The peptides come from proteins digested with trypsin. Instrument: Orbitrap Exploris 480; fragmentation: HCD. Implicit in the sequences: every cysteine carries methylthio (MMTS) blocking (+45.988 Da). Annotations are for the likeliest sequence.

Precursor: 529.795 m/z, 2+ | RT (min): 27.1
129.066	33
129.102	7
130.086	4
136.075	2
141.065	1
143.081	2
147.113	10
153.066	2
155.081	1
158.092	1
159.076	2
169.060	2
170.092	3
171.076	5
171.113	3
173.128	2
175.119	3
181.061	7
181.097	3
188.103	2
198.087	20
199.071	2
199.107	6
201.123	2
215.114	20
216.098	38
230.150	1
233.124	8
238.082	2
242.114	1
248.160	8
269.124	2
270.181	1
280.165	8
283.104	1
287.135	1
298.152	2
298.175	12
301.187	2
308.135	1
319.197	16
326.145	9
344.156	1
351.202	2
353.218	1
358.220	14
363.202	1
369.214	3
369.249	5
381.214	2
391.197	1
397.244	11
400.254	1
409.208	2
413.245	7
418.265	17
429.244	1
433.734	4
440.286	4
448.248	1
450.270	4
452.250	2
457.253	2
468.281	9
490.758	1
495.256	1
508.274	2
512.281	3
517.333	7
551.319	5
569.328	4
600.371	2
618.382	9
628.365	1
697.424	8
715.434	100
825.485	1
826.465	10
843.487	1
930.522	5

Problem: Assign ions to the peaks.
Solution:
y1 147.11
y2 248.16
y3 319.20
y4 418.27
y5 517.33
y6 618.38
y7 715.43
y7 2+ 358.22
y8 843.49
y9 930.52
b2 129.07
b3 216.10
b4 344.16
y1-H2O 129.10
y1-NH3 130.09
y2-H2O 230.15
y3-H2O 301.19
y4-H2O 400.25
y6-H2O 600.37
y7-H2O 697.42
y8-H2O 825.49
y8-NH3 826.47
y8-H2O 2+ 413.25
y9-NH3 2+ 457.25
b3-H2O 198.09
b4-H2O 326.15
a3 188.10
int. AS-H2O 141.07
int. AS 159.08
int. VA 171.11
int. TV-CO 173.13
int. PT-H2O 181.10
int. PT 199.11
int. TV 201.12
int. ASQ-H2O 269.12
int. VVA 270.18
int. PTV-H2O 280.17
int. ASQ 287.14
int. PTV 298.18
int. PTVV 397.24
int. PTVVA 468.28
int. PTVVAT 569.33

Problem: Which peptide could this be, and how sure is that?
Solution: GASQPTVVATK - 0.99

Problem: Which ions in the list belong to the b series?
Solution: b2, b3 and b4.

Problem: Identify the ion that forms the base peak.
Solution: Identity of m/z 715.434: y7 - the last 7 residues (PTVVATK), charge 1+.